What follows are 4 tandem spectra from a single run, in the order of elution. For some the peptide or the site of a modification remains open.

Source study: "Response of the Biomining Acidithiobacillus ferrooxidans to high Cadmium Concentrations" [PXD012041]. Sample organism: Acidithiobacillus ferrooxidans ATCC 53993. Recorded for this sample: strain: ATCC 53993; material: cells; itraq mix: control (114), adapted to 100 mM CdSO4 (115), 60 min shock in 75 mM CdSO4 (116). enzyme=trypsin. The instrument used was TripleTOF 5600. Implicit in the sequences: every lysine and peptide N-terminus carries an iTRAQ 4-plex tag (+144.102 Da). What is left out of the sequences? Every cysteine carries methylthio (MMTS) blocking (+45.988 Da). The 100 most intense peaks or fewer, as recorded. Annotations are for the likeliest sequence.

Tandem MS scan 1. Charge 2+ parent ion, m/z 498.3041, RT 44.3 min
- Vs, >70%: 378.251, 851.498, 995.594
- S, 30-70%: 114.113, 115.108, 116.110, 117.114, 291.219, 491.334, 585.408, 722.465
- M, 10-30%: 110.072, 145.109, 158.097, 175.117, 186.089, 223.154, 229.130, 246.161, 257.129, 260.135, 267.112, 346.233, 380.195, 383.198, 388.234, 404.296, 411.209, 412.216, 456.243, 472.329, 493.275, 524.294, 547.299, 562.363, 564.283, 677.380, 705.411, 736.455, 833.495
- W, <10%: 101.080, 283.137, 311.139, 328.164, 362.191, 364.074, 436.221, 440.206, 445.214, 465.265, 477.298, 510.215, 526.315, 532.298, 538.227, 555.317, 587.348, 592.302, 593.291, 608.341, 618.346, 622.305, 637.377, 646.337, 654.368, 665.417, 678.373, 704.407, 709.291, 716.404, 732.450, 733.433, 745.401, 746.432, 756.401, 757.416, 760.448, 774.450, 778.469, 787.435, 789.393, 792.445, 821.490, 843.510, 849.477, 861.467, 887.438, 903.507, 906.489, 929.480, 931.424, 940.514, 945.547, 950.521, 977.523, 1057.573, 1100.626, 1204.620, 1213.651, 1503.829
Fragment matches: Imm-H = 110.072, reporter ion = 114.113, reporter ion = 115.108, reporter ion = 116.110, reporter ion = 117.114, intact tag = 145.109, y1+ = 175.117, y2-NH3+ = 229.130, a1+ = 246.161, b2+ = 411.209, b2+ isotope = 412.216, y4+ = 472.329, b3+ = 524.294, y5+ = 585.408, b4+ = 637.377, y6+ = 722.465, b5-H2O+ = 732.450, b6+ = 821.490
Top candidate: EHILLAR
Confidence: secure

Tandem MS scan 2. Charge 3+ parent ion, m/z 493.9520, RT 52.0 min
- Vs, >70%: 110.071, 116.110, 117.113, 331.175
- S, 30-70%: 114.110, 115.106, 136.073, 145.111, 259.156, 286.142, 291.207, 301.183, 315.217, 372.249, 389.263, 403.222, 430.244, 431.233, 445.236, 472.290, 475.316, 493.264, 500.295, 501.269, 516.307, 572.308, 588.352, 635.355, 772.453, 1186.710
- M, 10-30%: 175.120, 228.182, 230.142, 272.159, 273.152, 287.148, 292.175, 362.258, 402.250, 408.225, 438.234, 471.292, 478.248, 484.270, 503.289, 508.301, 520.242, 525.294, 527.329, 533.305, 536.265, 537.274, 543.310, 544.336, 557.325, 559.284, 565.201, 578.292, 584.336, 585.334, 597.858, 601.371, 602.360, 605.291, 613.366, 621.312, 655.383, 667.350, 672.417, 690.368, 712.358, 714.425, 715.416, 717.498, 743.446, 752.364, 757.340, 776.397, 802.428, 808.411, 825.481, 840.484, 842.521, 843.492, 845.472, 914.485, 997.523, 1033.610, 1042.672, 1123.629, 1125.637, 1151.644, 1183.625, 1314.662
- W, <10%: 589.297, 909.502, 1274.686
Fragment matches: Imm-H = 110.071, reporter ion = 114.110, reporter ion = 115.106, reporter ion = 116.110, reporter ion = 117.113, y1+ = 175.120, b1+ = 259.156, y3+ = 402.250, b7-NH3++ = 431.233, a3+ = 472.290, b3+ = 500.295, y4+ = 503.289, y5-NH3+ = 585.334, y5+ = 602.360, b5-H2O+ = 690.368, y7+ = 772.453, y8-H2O+ = 825.481, y8+ = 843.492
Top candidate: NLQHAGLVTVQR
Confidence: secure

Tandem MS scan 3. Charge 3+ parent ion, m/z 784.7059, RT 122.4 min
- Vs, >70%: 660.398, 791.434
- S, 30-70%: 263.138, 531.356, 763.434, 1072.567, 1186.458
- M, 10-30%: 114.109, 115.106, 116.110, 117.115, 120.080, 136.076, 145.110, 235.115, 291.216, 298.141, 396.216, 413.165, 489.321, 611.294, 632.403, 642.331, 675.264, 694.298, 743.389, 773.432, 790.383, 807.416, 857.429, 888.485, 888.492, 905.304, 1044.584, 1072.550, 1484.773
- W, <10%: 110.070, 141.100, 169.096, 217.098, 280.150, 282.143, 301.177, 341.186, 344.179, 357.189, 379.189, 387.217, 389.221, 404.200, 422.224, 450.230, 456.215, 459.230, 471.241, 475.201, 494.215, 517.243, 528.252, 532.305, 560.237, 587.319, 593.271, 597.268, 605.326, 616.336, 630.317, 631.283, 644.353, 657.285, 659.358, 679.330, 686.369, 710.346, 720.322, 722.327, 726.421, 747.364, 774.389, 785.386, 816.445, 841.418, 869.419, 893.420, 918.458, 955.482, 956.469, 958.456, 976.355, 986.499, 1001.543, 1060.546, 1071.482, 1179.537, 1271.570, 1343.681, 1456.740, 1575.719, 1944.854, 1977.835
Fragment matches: reporter ion = 114.109, reporter ion = 115.106, reporter ion = 116.110, reporter ion = 117.115, Imm-F = 120.080, intact tag = 145.110, y2+ = 263.138, internal PP(+15.99)A = 282.143, internal PAE = 298.141, b4-H2O++ = 387.217, b4++ = 396.216, internal PAED = 413.165, b2+ = 531.356, internal PAEDF = 560.237, a3+ = 632.403, b3+ = 660.398, internal PAEDFD = 675.264, a4+ = 763.434, b4-H2O+ = 773.432, b4+ = 791.434, b5+ = 888.485, b6+ = 1001.543, b7+ = 1072.567
Top candidate: KNEMPP(+15.99)APAEDFDDDIPF
Confidence: uncertain
Could also be: KNEM(+15.99)PPAPAEDFDDDIPF (outside chance); KNEMP(+15.99)PAPAEDFDDDIPF (outside chance)

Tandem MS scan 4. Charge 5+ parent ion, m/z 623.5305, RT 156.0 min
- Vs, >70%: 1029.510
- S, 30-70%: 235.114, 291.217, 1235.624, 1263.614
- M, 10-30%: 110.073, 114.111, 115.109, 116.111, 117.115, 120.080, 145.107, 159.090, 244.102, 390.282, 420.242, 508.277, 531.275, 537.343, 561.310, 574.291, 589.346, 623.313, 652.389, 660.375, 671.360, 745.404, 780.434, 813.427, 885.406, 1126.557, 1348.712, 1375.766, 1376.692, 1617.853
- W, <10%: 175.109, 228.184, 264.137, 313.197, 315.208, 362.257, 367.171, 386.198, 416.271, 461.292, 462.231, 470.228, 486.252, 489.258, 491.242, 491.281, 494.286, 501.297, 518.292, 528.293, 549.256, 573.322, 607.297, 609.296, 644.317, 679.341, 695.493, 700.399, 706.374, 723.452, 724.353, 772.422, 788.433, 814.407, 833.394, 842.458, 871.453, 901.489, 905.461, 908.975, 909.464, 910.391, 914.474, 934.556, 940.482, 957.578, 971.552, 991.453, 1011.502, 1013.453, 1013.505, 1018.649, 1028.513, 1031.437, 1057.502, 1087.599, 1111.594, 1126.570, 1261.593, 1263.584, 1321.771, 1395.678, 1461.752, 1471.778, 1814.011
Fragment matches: Imm-H = 110.073, reporter ion = 114.111, reporter ion = 115.109, reporter ion = 116.111, reporter ion = 117.115, Imm-F = 120.080, intact tag = 145.107, y1+ = 291.217, b2+ = 315.208, y2+ = 390.282, y3+ = 537.343, internal PHLIAG = 589.346, y4+ = 652.389, y5-NH3+ = 706.374, b12++ = 745.404, y6+ = 780.434, b16-H2O++ = 871.453, b17++ = 908.975, b7+ = 914.474, b8-H2O+ = 1011.502, b8+ = 1029.510, b9+ = 1126.557, a10+ = 1235.624, b10+ = 1263.614, a11+ = 1348.712, b11+ = 1376.692, b12-H2O+ = 1471.778, b14+ = 1617.853
Top candidate: AVGEREQDPHLIAGAAGLAACLGADFVK
Confidence: probable